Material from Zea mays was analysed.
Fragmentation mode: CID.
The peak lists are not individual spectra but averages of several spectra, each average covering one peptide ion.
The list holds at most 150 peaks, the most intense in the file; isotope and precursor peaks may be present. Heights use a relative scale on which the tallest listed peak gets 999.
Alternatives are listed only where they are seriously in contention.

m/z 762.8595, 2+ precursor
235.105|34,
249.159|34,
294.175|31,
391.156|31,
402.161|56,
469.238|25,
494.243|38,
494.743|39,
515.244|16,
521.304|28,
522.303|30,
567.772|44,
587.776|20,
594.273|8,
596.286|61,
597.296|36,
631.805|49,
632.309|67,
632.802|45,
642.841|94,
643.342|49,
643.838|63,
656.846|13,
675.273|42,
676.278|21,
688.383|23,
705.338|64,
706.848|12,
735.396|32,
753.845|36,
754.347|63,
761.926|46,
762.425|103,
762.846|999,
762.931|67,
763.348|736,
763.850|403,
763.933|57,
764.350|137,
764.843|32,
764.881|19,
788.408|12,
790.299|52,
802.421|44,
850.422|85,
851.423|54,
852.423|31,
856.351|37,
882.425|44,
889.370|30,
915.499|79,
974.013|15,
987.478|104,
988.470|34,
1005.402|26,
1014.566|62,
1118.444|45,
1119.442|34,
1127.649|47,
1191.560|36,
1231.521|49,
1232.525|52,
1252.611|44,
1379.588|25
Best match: DFAGFHDVDNLFK
Confidence: 99%
Fragment assignments: 235.105 a2, 294.175 y2, 391.156 b4, 494.243 y8^2, 494.743 y8^2 iso1, 521.304 y4, 567.772 y9^2, 587.776 y10-NH3^2, 596.286 y10^2, 631.805 y11^2, 632.309 y11^2 iso1, 632.802 y11^2 iso2, 675.273 b6, 676.278 b6 iso1, 705.338 y12^2, 735.396 y6, 753.845 parent-H2O^2, 754.347 parent-NH3^2, 762.846 parent^2, 763.348 parent^2 iso1, 763.850 parent^2 iso2, 764.350 parent^2 iso3, 790.299 b7, 850.422 y7, 851.423 y7 iso1, 852.423 y7 iso2, 889.370 b8, 987.478 y8, 988.470 y8 iso1, 1118.444 b10, 1119.442 b10 iso1, 1191.560 y10, 1231.521 b11, 1232.525 b11 iso1